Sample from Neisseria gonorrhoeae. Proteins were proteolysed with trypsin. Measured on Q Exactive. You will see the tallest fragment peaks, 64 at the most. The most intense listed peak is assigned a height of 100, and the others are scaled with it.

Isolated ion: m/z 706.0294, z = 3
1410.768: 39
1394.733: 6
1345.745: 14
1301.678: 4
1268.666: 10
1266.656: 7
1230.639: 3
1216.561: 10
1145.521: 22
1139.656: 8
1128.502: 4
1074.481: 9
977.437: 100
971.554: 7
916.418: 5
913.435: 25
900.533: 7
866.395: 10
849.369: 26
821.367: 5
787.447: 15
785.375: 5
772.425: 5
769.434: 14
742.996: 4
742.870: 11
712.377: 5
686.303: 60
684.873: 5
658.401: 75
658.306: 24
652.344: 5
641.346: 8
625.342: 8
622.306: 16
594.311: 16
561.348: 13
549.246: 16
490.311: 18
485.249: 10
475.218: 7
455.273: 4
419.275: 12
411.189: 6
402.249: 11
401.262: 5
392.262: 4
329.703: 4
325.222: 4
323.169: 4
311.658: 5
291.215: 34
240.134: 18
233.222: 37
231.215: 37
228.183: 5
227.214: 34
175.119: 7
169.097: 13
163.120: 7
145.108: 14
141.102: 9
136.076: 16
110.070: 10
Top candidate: [iTRAQ4plex]-M[Oxidation]QEHYQPAAIEPAAQK[iTRAQ4plex]
Reliability: 99%
PTMs: an iTRAQ 4-plex tag on the N-terminus, oxidation on M1 and an iTRAQ 4-plex tag on K16
Monoisotopic mass: 2115.0663 Da
Mass error: +0.1 ppm
Explained intensity: 63%
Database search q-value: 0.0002
Protein's organism: Neisseria gonorrhoeae
Order not shown by the fragments: M1-E3
Annotation:
- immonium H, 110.07
- immonium Y, 136.08
- int PA-28, 141.10
- whole tag, 145.11
- int PA, 169.10
- int PAA, 240.13
- y1, 291.22
- y5^2, 329.70
- y2-18, 401.26
- y2-17, 402.25
- y2, 419.28
- b3-64, 485.25
- y3, 490.31
- b3, 549.25
- y4, 561.35
- b4-64, 622.31
- y5, 658.40
- b4, 686.30
- y6-18, 769.43
- b5-64, 785.38
- y6, 787.45
- b5, 849.37
- y7, 900.53
- b15^2, 913.44
- y8, 971.55
- b6, 977.44
- b7, 1074.48
- b8-17, 1128.50
- y10, 1139.66
- b8, 1145.52
- b9, 1216.56